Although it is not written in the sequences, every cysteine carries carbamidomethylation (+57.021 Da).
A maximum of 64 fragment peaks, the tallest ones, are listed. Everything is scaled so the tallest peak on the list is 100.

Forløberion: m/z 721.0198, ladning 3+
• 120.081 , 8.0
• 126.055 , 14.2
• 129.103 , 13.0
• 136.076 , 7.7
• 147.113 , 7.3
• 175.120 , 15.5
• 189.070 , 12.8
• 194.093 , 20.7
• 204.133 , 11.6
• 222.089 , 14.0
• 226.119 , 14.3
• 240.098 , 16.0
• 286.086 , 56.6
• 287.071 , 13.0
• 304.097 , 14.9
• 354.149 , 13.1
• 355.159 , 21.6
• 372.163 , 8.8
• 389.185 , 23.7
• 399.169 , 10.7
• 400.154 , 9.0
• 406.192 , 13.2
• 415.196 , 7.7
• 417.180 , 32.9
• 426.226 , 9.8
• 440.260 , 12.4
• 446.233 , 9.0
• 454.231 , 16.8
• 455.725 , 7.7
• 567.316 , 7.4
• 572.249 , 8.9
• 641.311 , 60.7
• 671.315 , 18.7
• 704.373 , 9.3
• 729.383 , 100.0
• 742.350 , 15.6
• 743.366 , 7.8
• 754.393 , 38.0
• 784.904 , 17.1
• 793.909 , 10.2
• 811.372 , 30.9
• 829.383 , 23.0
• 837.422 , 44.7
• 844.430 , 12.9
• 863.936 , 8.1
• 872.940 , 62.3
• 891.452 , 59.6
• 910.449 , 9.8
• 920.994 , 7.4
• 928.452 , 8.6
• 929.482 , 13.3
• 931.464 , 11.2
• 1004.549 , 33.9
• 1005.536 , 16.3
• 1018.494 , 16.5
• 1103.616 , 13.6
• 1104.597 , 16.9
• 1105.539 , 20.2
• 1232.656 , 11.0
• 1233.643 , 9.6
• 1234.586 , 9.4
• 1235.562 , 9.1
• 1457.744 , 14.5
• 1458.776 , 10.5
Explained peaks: y1 +R (175.12); y3 +HN (426.23); y6 +GSA (641.31); y7 +I (754.39); y8 +H (891.45); y8^2 (446.23); y9 +L (1004.55); y10 +V (1103.62); y11 +E (1232.66); y13 +PQ (1457.74); y13^2 (729.38); y14^2 +E (793.91); y15^2 +S (837.42); y16^2 +A (872.94); y17^2 +L (929.48); b2 +[Acetyl]-M[Oxidation]N (304.10); b3 +L (417.18); y14-18^2 (784.90); y16-18^2 (863.94); b2-64 (240.10); b2-18 (286.09); b2-17 (287.07); b3-18 (399.17); b3-17 (400.15); b17-17^2 (928.45); a3 (389.19); int. PQ (226.12); int. EPQ (355.16); int. PQEV (454.23); int. PQEVL (567.32); int. PQEVLH (704.37)
Assignment: [Acetyl]-M[Oxidation]NLASEPQEVLHIGSAHNR (55%)

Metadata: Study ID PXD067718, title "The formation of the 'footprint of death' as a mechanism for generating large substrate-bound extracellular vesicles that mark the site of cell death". The sample was prepared from Homo sapiens. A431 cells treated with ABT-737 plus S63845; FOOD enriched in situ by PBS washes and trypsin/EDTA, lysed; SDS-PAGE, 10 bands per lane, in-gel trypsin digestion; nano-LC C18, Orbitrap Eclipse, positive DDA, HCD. Digestion enzyme: trypsin. Instrument and fragmentation method: Orbitrap Eclipse, HCD.